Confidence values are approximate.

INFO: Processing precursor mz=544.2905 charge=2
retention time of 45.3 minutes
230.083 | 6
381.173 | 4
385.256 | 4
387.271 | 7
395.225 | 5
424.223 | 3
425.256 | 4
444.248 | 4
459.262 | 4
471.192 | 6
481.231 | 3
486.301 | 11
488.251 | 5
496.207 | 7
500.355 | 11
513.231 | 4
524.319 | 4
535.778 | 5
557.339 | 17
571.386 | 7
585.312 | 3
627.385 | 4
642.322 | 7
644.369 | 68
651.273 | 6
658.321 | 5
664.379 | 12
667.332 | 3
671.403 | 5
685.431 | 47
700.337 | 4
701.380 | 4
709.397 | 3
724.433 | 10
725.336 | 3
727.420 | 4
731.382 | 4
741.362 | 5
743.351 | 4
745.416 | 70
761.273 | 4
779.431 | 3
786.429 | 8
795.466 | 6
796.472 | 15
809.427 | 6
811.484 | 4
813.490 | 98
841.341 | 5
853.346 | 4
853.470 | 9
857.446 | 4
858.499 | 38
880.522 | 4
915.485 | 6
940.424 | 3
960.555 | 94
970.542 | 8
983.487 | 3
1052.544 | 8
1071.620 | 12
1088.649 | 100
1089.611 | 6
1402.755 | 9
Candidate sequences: {"DNLTSATLPR": "near certain, 99%"}
Elemental formula: C45H78N14O17 | Calculated mass: 1086.5669 Da | Mass error: -0.5 ppm | Share of listed intensity explained: 26% | Cleavages seen: 6 of 9 | Source protein: RelA-associated inhibitor (PPP1R13L, Q8WUF5) | Location: 302-311 | Protein's organism: Homo sapiens | Precursor neutral mass: 1086.566 Da
Fragment annotation: 385.256 is y3; 486.301 is y4; 513.231 is b5-H2O; 535.778 is parent-NH3²⁺; 557.339 is y5; 644.369 is y6; 745.416 is y7; 858.499 is y8

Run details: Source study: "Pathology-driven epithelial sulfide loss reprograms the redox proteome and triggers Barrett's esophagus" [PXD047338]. Organism(s): Homo sapiens. Sample details: material: esophageal biopsy. The protease here was trypsin. The instrument was timsTOF Pro 2.